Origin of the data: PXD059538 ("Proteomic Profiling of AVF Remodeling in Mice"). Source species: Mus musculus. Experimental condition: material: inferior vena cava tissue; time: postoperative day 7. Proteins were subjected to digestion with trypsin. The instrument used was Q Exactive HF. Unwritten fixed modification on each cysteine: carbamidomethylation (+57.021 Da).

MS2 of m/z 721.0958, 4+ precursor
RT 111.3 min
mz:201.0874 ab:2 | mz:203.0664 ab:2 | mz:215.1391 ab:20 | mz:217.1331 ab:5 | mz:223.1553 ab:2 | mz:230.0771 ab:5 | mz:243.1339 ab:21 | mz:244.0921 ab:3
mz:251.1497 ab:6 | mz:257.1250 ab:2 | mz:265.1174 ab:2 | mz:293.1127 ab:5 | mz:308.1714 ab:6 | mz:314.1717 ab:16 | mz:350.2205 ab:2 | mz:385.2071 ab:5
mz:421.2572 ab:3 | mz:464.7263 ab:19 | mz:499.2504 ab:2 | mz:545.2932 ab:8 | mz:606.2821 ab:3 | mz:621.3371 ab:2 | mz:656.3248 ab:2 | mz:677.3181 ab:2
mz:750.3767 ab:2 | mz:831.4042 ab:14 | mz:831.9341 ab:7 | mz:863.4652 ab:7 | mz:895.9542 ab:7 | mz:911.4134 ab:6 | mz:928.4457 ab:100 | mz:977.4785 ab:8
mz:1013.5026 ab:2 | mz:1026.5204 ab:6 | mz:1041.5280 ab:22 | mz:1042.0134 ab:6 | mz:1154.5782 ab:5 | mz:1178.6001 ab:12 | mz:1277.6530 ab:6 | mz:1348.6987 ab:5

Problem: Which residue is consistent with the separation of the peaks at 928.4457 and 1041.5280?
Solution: Spacing 113.0823 -> leucine or isoleucine (L/I), residue mass 113.0841.

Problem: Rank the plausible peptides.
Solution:
1. IEAANDGEGAYEAELAVHLPPGAHYMR, firm, 99%

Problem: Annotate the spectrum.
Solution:
y8 928.45
y9 1041.53
b2 243.13
a2 215.14
y8^2+ 464.73
b3 314.17
y10 1178.60
y16^2+ 895.95
y11 1277.65
HL internal 251.15
y8-NH3 911.41
AVH internal 308.17
YE internal 293.11
b4 385.21
y12 1348.70
ND internal 230.08
LAVH internal 421.26
GEG internal 244.09
y4 606.28
EA internal 201.09
VHL internal 350.22
HL-CO internal 223.16
y5 677.32
b5 499.25
AAN internal 257.13
YE-CO internal 265.12